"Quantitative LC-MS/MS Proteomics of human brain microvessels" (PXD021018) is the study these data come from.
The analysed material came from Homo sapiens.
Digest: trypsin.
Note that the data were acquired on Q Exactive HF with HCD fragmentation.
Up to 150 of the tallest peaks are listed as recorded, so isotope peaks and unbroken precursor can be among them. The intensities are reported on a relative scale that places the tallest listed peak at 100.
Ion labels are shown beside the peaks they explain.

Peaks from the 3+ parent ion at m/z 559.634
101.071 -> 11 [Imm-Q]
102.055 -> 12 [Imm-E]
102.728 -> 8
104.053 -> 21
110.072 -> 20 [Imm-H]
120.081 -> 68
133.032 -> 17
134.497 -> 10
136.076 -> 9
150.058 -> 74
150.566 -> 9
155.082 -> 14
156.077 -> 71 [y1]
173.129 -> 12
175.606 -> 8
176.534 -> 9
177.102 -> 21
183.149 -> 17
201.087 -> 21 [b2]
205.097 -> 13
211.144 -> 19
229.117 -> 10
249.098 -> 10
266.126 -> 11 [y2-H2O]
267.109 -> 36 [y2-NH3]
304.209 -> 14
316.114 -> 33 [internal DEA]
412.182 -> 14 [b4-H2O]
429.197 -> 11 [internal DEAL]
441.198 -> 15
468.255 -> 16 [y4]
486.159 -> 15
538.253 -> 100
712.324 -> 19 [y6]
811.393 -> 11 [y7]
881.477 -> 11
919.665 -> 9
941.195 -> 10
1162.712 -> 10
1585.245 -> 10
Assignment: AEQTILPLVDEALQH - strong
Modifications: none
Protein match: Laminin subunit alpha-2 (LAMA2, P24043)
Precursor neutral mass: 1675.880 Da
Peptide ends: one end was not made by the enzyme